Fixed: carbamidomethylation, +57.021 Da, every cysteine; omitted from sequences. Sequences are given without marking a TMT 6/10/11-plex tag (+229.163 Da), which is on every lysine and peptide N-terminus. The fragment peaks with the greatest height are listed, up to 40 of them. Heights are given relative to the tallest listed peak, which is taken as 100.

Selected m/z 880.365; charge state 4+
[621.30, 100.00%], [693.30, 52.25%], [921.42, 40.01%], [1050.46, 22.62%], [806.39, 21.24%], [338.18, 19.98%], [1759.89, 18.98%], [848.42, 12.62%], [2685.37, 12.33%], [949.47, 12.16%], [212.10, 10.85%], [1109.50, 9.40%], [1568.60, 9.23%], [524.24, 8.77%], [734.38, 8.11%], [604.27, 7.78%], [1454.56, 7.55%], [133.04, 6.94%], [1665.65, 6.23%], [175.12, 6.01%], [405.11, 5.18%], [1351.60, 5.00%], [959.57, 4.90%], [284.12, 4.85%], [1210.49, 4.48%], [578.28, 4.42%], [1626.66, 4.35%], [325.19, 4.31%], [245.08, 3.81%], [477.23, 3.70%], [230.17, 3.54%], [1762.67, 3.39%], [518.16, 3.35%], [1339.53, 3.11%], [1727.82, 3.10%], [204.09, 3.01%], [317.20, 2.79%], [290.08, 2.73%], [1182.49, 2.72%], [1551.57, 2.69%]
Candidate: SCTDIDECEDNPNICDGGQCTNIPGEYR [very high]
Elemental formula: C136[13C]4H217N40[15N]O57S4
Calculated mass: 3517.4329 Da
Backbone bonds with an ion: 22 of 27
Protein: Fibrillin-1 (FBN1, P35555)
Taxon: Homo sapiens
Measured neutral mass: 3517.431 Da
Ion assignments: 621.30 -> y5 | 693.30 -> b4 | 921.42 -> b6 | 1050.46 -> b7 | 806.39 -> b5 | 338.18 -> y2 | 848.42 -> y7 | 949.47 -> y8 | 212.10 -> internal NP | 1109.50 -> y9 | 1568.60 -> b11 | 524.24 -> y4 | 734.38 -> y6 | 604.27 -> y5-NH3 | 1454.56 -> b10 | 133.04 -> immonium C(cam) | 1665.65 -> b12 | 175.12 -> y1 | 405.11 -> internal DEC | 1351.60 -> y12 | 284.12 -> internal PGE | 1210.49 -> b8 | 578.28 -> b3 | 1626.66 -> y14 | 325.19 -> internal PNI | 245.08 -> internal DE | 477.23 -> b2 | 230.17 -> cleaved tag | 1762.67 -> b13-NH3 | 1339.53 -> b9 | 317.20 -> b1 | 290.08 -> internal EC | 1182.49 -> a8 | 1551.57 -> b11-NH3

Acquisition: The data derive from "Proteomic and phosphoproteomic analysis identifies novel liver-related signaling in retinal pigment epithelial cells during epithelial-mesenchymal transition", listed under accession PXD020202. Species sampled: Homo sapiens. The study examines early signaling and protein abundance changes during epithelial-mesenchymal transition of human induced pluripotent stem cell-derived retinal pigment epithelium monolayers. EMT was induced by enzymatic dissociation or by co-treatment with TGF-beta and TNF-alpha, and the proteome and phosphoproteome were measured at 1 hour and 12 hours. Ten samples were multiplexed with TMT 10-plex. The sample: strain: hiPSC-derived retinal pigment epithelium (from IMR-90 fibroblast iPSCs); material: cells. enzyme=trypsin. Run on Q Exactive. Multiply charged fragments may be listed at their singly charged m/z, since the data were charge-deconvoluted.